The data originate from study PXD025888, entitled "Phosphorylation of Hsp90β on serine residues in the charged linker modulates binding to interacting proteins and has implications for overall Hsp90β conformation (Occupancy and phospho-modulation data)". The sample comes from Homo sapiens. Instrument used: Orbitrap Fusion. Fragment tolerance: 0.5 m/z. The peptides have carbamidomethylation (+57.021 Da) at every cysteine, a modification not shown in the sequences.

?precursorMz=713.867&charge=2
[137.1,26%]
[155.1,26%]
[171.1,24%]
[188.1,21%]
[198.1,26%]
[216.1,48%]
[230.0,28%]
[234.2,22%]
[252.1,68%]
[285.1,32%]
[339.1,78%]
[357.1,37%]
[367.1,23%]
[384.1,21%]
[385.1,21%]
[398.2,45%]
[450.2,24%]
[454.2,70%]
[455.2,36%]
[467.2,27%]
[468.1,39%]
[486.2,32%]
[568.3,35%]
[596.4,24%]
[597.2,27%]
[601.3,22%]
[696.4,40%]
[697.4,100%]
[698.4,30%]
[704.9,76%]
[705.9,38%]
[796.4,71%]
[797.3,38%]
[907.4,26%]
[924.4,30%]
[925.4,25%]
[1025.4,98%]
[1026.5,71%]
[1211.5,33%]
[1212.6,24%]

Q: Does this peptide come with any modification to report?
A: Yes. On the peptide: a heavy SILAC label on K13.

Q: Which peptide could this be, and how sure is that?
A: QSSVTQVTEQSPK[Label:13C(6)15N(2)], 99%

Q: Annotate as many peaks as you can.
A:
137.1 y1-H2O
155.1 y1
188.1 a2
198.1 b2-H2O
216.1 b2
234.2 y2-H2O
252.1 y2
285.1 b3-H2O
339.1 y3
384.1 b4-H2O
450.2 y4-NH3
467.2 y4
486.2 b5-NH3
596.4 y5
597.2 y11-H2O²⁺
697.4 y6
698.4 y6+i
704.9 precursor-H2O²⁺
796.4 y7
797.3 y7+i
907.4 y8-NH3
924.4 y8
1025.4 y9
1026.5 y9+i
1211.5 y11
1212.6 y11+i

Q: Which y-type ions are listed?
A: y1, y2, y3, y4, y5, y6, y7, y8, y9 and y11.

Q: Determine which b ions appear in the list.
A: b2.